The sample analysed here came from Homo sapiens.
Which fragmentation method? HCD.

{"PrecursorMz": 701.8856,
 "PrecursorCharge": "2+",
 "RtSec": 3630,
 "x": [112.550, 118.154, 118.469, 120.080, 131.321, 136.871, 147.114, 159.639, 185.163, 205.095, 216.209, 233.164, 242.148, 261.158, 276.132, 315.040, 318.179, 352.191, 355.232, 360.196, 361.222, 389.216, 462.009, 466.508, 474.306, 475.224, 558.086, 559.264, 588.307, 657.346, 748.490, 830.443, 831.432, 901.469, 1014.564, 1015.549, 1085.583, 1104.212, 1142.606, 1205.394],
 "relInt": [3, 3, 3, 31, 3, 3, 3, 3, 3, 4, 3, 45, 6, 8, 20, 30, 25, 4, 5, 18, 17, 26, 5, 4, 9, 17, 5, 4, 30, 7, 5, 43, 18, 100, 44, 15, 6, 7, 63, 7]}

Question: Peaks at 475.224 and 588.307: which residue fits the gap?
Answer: The spacing comes out at 113.083. That corresponds to leucine or isoleucine (L/I), residue mass 113.084.

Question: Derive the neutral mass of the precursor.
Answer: 1401.757 Da, which is the difference m/z − 1.00728 multiplied by 2.

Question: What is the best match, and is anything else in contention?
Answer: LFGALAELLDNAR
Confidence: very high, 99%
Other contenders: -

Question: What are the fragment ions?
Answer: 120.080 imm(F); 205.095 internal FG; 233.164 a2; 242.148 internal GAL; 261.158 b2; 276.132 internal FGA; 318.179 b3; 360.196 y3; 361.222 a4; 389.216 b4; 475.224 y4; 588.307 y5; 901.469 y8; 1085.583 y10; 1142.606 y11